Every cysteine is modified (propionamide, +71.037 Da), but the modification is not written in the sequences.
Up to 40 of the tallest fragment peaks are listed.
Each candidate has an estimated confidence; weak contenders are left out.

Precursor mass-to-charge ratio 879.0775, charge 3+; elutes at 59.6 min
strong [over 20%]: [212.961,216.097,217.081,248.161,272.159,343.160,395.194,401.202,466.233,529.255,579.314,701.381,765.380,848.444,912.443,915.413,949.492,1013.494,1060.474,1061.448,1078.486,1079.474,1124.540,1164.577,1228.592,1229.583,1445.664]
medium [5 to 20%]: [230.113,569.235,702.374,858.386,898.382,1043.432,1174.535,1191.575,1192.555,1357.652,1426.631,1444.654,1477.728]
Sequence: TGIEQGSNAGYLSESQTFGELAM(+15.99)TK
Confidence: 99%
Mods: oxidation on M23
Calculated mass: 2634.2119 Da
Error: -0.5 ppm
Explained intensity: 82%
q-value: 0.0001
Protein match: Trifunctional enzyme subunit alpha, mitochondrial (HADHA, Q3SZ00)
Protein's organism: Bos taurus
Order taken from the database: T1-I3, G6-A9, S15-Q16, G19-E20, T24-K25
Peak labels: 216.097 = SQ internal | 217.081 = SE internal | 230.113 = QT internal | 248.161 = y2 | 272.159 = b3 | 395.194 = y3 | 401.202 = b4 | 466.233 = y4 | 529.255 = b5 | 579.314 = y5 | 701.381 = y7-CH4SO | 765.380 = y7 | 848.444 = y8-CH4SO | 858.386 = b9 | 898.382 = b10-NH3 | 912.443 = y8 | 915.413 = b10 | 949.492 = y9-CH4SO | 1013.494 = y9 | 1060.474 = b11-H2O | 1061.448 = b11-NH3 | 1078.486 = b11 | 1124.540 = y10-NH3 | 1174.535 = b12-NH3 | 1191.575 = b12 | 1228.592 = y11 | 1357.652 = y12 | 1426.631 = y13-H2O | 1444.654 = y13 | 1445.664 = y13 isotope

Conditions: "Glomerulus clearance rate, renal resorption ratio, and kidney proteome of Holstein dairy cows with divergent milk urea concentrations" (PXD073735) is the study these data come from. organism=Bos taurus. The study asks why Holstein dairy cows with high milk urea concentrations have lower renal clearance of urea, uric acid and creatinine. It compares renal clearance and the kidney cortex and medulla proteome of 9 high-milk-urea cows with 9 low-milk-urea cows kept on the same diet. Sample details: strain: German Holstein; material: kidney cortex and medulla; medium: total mixed ration, 15% crude protein. The proteins underwent trypsin digestion. The instrument used was Q Exactive HF.